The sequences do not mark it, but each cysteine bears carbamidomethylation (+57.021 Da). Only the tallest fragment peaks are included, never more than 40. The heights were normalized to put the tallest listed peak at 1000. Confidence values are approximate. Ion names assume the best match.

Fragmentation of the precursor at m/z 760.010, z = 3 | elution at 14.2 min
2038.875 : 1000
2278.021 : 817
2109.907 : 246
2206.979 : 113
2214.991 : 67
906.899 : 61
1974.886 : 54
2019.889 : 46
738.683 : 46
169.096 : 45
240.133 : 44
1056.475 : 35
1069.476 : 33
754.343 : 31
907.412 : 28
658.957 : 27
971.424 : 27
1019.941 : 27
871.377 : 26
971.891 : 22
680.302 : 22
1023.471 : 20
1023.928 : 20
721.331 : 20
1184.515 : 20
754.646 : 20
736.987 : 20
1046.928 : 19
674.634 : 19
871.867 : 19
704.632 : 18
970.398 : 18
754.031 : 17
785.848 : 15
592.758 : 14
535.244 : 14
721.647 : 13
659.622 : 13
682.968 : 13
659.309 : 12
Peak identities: [(1069.476, "y10"), (535.244, "y10++"), (1184.515, "y11"), (592.758, "y11++"), (871.377, "y17++"), (906.899, "y18++"), (971.424, "y19++"), (2038.875, "y20"), (1019.941, "y20++"), (680.302, "y20+++"), (2109.907, "y21"), (2206.979, "y22"), (169.096, "b2"), (240.133, "b3"), (907.412, "y8-H2O"), (1974.886, "y20-CH4SO"), (754.343, "parent-NH3+++")]
Candidate: APAPEAGDGKAEN[+0.9840]GSGEKM[+15.9949]ETSK
Match confidence: 0.90
Runners-up: -
Modifications: deamidation on N13 and oxidation on M19; Chemical formula: C91H148N26O40S; Cleavages seen: 8 of 22; Protein match: Heat shock protein 27 (Hsp27, P02518); Residues: 191-213; Protein's organism: Drosophila melanogaster; Neutral mass: 2277.008 Da

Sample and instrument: Sample source (organism): Drosophila melanogaster. Protease used: trypsin. Measured on Orbitrap Fusion Lumos.